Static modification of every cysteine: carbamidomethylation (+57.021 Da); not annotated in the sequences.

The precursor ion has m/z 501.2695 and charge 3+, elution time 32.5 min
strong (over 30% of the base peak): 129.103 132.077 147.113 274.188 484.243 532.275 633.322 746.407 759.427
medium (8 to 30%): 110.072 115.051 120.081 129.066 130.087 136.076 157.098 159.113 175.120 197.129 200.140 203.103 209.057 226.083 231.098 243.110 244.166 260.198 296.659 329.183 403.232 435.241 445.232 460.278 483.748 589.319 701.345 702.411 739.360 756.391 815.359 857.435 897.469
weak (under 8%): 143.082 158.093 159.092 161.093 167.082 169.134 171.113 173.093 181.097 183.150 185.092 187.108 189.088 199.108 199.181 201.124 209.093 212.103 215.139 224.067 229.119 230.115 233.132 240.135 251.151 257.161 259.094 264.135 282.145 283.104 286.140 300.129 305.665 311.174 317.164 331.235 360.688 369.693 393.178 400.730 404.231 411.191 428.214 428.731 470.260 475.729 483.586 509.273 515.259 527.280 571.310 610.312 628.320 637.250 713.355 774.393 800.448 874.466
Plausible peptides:
1. AKEPTTQITEEVR (0.99)
Elemental formula: C63H108N18O24 | Calculated monoisotopic mass: 1500.7784 Da | Precursor mass error: +5.5 ppm | Share of listed intensity explained: 32% | Bond coverage: 10 of 12 | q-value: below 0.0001 | Precursor neutral mass: 1500.787 Da | Order not shown by the fragments: A1-K2, P4-T5
Peak assignments: 158.093 y1-NH3 | 175.120 y1 | 200.140 b2 | 257.161 y2-NH3 | 274.188 y2 | 305.665 b6-H2O^2 | 311.174 b3-H2O | 317.164 y5^2 | 329.183 b3 | 369.693 b7-H2O^2 | 403.232 y3 | 428.214 internal-PTTQ | 428.731 y7-H2O^2 | 435.241 b8^2 | 509.273 b5-H2O | 527.280 b5 | 532.275 y4 | 633.322 y5 | 739.360 b7-NH3 | 746.407 y6 | 756.391 b7 | 857.435 y7-NH3 | 874.466 y7

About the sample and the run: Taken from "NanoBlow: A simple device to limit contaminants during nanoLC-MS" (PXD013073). Taxonomy: Mus musculus. Sample conditions: material: brain tryptic digest; dose: 100 ng peptide injected. The digest was prepared with trypsin. The fragmentation method was HCD, and the measurements were made on Q Exactive.